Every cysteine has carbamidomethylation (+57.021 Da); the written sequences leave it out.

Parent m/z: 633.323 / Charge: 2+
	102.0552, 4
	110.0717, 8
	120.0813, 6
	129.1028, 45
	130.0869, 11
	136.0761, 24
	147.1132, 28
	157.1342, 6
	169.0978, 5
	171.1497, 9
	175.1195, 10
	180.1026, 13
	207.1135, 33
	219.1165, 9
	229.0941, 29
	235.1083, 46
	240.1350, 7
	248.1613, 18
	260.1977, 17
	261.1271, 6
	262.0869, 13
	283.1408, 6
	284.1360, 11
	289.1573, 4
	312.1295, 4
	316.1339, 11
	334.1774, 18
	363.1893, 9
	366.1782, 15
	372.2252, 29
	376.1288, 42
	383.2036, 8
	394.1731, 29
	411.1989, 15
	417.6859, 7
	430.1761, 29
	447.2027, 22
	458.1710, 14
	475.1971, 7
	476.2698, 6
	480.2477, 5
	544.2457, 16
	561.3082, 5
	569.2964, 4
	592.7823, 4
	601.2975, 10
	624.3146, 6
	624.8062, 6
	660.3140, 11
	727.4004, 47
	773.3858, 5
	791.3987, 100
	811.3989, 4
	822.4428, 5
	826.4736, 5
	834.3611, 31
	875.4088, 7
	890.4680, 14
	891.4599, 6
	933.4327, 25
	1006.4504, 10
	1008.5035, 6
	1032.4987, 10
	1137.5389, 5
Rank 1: KEGEGGGLYDLK
Assignment confidence: probable, 90%
Also possible: none
Chemical formula: C55H88N14O20; Calculated monoisotopic mass: 1264.6299 Da; Backbone bonds with an ion: 5 of 11; From protein: Uncharacterized protein (Esi_0017_0120, D7FML9); Residues: 225-236; Order not fixed by the main ion series: G3-E4, G5-D10
Assignments: y1-H2O at 129.10, y1 at 147.11, immonium Y at 136.08, y2 at 260.20, y1-NH3 at 130.09, b10 at 1006.45, b2-H2O at 240.14, y10 at 1008.50, p-NH3++ at 624.81, p-H2O++ at 624.31, y11 at 1137.54, y8 at 822.44, immonium E at 102.06
Likely interfering peptide: GGNM(ox)VPAM(ox)IDTK [z=2] - b3 at 229.09, y2 at 248.16, y3 at 363.19, b4 at 376.13, b5 at 475.20, y4 at 476.27, y7 at 791.40, y8 at 890.47

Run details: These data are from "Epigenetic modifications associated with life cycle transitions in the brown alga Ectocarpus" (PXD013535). The sample is from Ectocarpus siliculosus. Sample details: strain: Ec32; material: histones from isolated nuclei; extract: acid-extracted histones, SDS-PAGE gel band, protease digest. Enzyme: trypsin. Instrument: Q Exactive HF-X (fragmentation by HCD).